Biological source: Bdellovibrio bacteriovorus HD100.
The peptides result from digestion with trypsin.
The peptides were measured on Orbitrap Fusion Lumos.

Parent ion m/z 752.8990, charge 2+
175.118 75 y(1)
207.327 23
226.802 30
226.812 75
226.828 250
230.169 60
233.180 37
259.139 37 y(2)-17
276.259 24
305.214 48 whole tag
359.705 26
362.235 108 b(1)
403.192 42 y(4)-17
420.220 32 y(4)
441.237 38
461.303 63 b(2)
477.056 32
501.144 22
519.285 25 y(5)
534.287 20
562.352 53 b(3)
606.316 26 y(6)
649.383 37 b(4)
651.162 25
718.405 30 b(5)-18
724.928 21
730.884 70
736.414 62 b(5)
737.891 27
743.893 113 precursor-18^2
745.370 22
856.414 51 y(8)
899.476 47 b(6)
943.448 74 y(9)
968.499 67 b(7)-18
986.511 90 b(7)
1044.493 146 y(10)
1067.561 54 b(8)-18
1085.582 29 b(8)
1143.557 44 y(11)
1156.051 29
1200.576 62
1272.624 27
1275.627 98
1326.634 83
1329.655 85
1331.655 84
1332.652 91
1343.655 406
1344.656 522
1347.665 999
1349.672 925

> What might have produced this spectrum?
(+304.21)-GVTSSYSVSGTR
Conf.: very high, 99%